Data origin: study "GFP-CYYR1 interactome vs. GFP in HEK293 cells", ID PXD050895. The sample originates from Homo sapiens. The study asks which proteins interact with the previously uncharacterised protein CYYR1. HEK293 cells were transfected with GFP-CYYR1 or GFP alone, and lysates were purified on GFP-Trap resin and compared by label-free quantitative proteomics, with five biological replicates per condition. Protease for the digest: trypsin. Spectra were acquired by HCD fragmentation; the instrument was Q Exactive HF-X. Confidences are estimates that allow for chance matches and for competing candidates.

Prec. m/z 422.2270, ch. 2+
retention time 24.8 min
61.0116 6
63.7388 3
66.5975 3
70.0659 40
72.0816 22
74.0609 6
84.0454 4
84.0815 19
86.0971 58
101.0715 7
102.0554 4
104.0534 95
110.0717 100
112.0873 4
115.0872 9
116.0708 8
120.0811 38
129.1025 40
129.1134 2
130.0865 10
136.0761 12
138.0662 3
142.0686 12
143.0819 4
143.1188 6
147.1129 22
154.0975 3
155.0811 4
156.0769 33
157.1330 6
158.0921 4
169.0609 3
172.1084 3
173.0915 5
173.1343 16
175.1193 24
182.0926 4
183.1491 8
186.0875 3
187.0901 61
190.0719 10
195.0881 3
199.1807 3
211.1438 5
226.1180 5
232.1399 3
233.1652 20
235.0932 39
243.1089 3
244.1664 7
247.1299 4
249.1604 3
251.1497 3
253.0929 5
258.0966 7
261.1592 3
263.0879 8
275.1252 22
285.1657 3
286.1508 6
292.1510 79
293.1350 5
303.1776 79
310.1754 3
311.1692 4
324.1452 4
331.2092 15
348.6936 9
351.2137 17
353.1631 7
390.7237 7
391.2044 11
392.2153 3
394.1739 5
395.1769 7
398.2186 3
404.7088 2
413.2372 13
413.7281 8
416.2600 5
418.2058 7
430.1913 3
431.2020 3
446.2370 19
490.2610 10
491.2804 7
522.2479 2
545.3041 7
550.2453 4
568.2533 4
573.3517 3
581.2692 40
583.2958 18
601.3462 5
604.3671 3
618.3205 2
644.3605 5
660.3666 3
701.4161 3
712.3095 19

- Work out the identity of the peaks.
  175.1193,y1 +R
232.1399,y2 +G
331.2092,y3 +V
446.2370,y4 +D
583.2958,y5 +H
292.1510,y5^2
348.6936,y6^2 +L
261.1592,b2 +FL
398.2186,b3 +H
158.0921,y1-17
233.1652,a2
72.0816,imm(V)
86.0971,imm(L/I)
110.0717,imm(H)
112.0873,imm(R-17)
120.0811,imm(F)
129.1134,imm(R)

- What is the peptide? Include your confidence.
  FLHDVGR [99%]
Likely also present: AAPLVTSGK (2+), giving b2 143.0819, y1 147.1129, y4 392.2153, y5 491.2804, y6 604.3671, y7 701.4161